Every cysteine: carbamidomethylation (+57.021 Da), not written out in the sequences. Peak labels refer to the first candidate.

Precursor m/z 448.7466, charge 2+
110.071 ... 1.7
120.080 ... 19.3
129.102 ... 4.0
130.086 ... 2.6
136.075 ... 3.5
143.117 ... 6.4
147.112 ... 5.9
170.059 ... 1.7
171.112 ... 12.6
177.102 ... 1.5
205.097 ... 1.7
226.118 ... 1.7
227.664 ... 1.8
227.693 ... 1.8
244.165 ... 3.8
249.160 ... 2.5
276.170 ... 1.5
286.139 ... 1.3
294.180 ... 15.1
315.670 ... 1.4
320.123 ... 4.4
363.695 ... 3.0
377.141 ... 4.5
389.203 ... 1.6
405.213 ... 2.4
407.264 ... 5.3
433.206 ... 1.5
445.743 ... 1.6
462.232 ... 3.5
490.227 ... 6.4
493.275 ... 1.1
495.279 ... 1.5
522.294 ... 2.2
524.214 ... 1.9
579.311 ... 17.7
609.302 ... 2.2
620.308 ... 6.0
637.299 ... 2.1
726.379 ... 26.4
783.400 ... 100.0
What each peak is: {"imm F": 120.08, "y1-H2O": 129.10, "y1-NH3": 130.09, "a2": 143.12, "y1": 147.11, "b2": 171.11, "GF-CO internal": 177.10, "GF internal": 205.10, "y2-H2O": 276.17, "GDI internal": 286.14, "y2": 294.18, "FGD internal": 320.12, "y6²⁺": 363.70, "GFGD internal": 377.14, "y3": 407.26, "FGDI internal": 433.21, "a5": 462.23, "b5": 490.23, "y4": 522.29, "y5": 579.31, "y6": 726.38, "y7": 783.40}
Top candidate: IGFGDIFK
Assignment confidence: 99%
Other possibilities: none
PTMs: none
Chemical formula: C44H65N9O11
Calculated monoisotopic mass: 895.4804 Da
Precursor error: -1.9 ppm
Explained intensity: 86%
Bonds covered: 7 of 7
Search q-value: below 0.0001
Protein's organism: Homo sapiens
Peptide ends: one end was not made by the enzyme
Residues whose order the peaks leave open: none

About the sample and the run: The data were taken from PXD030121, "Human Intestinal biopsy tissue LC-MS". Sample species: Homo sapiens. Sample details: material: colon biopsy tissue; clinical group: severe ulcerative colitis; treatment: none (no infliximab history). The peptides come from proteins digested with trypsin. Instrument used: Orbitrap Exploris 480. Fragmentation used: HCD.